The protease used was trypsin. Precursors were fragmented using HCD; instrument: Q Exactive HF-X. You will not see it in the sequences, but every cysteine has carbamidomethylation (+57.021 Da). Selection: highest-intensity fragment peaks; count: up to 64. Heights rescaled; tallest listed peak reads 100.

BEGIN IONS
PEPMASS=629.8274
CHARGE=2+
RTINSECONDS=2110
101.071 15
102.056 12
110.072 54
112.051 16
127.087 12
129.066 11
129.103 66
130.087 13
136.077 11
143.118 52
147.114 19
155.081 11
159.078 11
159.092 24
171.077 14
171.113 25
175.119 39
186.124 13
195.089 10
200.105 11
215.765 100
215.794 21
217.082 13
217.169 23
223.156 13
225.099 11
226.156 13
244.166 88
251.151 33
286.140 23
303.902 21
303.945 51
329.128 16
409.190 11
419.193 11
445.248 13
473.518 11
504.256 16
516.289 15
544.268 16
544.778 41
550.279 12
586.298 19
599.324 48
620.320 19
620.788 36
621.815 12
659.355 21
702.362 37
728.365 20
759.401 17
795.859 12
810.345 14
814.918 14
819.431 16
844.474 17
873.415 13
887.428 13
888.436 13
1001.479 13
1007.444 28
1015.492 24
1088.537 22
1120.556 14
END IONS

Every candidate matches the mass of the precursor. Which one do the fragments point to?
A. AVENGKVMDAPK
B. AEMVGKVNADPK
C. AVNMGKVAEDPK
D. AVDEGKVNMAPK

Option D, AVDEGKVNMAPK.

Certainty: 0.99
Fragment assignments: y2 (244.17); y1-H2O (129.10); a2 (143.12); y10^2 (544.78); b2 (171.11); b10 (1015.49); b3 (286.14); y10 (1088.54); y6 (659.36); y1 (147.11); y8 (844.47); y2-H2O (226.16); y1-NH3 (130.09); imm(E) (102.06)